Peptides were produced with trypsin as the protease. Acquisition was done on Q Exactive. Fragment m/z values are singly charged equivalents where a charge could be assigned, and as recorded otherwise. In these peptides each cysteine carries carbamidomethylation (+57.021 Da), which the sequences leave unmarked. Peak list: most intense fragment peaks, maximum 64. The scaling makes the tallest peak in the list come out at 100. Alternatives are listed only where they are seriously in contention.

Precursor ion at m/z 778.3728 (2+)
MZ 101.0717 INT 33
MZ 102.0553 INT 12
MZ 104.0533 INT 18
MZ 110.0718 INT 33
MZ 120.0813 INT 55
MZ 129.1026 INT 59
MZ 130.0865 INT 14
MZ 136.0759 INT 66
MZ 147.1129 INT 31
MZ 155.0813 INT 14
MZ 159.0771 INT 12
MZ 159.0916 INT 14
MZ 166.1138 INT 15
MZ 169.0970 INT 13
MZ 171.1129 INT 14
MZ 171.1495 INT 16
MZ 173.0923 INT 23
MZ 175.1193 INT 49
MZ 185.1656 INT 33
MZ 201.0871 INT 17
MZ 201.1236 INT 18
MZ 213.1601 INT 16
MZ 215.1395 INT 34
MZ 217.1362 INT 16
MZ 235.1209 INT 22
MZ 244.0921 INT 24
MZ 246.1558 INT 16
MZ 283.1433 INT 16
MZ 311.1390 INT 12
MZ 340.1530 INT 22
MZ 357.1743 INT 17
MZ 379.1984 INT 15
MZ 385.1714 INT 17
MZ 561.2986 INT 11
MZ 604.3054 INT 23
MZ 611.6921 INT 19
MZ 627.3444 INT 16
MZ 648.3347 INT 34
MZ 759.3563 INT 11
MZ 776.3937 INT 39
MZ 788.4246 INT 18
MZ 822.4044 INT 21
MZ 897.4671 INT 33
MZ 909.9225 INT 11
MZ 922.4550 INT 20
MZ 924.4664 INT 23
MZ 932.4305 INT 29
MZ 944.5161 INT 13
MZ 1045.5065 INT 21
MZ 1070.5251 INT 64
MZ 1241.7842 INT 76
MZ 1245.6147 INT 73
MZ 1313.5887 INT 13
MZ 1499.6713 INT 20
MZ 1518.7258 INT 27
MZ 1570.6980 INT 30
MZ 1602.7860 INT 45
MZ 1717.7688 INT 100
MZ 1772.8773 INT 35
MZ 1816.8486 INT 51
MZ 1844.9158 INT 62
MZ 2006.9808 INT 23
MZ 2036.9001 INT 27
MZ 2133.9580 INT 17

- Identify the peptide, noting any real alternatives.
  ELDQFFQSSAVER - 99%

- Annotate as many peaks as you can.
  y9 1070.5251, F immonium 120.0813, y1 175.1193, y7 776.3937, y6 648.3347, a2 215.1395, Q immonium 101.0717, b3-H2O 340.1530, y11 1313.5887, a1 102.0553, y7-NH3 759.3563, y5 561.2986

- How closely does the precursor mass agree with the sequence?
  The calculated value is m/z 778.3730, and the resulting error is -0.2 ppm.